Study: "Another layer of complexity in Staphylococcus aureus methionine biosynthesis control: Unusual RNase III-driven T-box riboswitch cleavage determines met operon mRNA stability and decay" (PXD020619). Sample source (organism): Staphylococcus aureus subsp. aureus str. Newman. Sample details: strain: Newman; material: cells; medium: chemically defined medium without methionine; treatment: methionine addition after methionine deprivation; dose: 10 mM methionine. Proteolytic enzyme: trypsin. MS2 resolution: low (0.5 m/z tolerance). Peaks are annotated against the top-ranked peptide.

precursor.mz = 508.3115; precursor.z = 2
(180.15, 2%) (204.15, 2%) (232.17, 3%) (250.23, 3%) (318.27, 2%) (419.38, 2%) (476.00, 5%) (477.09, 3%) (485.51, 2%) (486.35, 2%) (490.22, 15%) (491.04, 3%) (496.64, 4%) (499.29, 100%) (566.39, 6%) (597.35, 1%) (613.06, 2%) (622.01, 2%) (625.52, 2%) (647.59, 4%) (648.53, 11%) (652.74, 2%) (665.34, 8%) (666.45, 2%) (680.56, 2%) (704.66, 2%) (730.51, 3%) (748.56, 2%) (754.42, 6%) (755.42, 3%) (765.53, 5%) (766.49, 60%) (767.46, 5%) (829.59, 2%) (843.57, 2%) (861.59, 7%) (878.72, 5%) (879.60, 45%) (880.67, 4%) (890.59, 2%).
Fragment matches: precursor-H2O²⁺ at 499.29, y_6 at 766.49, y_7 at 879.60, y_5-NH3 at 648.53, y_5 at 665.34, y_4 at 566.39, y_6 M+1 at 767.46, y_7 M+1 at 880.67, b_2 at 250.23, b_2-H2O at 232.17, y_5 M+1 at 666.45, b_7-H2O at 843.57, y_2 at 318.27
Peptide call: K(+8)ITVFTYK(+8) (0.99)
PTMs: a heavy SILAC label on K1 and a heavy SILAC label on K8; Formula: C37[13C]12H78N6[15N]4O12; Mass error: -0.0 ppm; Share of listed intensity explained: 74%; Backbone bonds with an ion: 5 of 7; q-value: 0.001; Protein: Large ribosomal subunit protein bL21 (rplU, A6QHI9); Organism: Staphylococcus aureus; Precursor neutral mass: 1014.608 Da; Residues the ladder does not order: F5-T6, Y7-K8